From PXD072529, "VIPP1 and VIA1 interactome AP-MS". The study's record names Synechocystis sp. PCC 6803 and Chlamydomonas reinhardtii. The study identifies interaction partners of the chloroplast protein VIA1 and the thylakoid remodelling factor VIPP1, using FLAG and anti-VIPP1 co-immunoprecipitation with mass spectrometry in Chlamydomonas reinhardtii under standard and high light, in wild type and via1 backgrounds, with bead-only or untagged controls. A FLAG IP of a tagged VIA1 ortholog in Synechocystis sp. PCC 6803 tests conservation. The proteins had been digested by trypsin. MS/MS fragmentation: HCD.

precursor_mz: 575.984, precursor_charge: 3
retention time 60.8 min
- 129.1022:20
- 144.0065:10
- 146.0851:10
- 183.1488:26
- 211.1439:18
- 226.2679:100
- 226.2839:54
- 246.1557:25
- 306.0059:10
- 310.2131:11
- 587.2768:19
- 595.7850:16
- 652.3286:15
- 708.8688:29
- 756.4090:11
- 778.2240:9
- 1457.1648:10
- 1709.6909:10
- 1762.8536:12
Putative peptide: VPILLTDTSAKPEDAR (confidence 0.90)
Chemical formula: C75H128N20O26 | Monoisotopic mass: 1724.9309 Da | Explained intensity: 30% | Backbone bonds with an ion: 5 of 15 | Taxon: Chlamydomonas reinhardtii | Observed mass: 1724.930 Da | Residues the ladder does not order: V1-I3, T6-K11, P12-D14, A15-R16
Peak labels: y(2) 246.16; b(3) 310.21; y(5) 587.28; y(11)++ 595.79; y(12)++ 652.33; y(13)++ 708.87; y(14)-H2O++ 756.41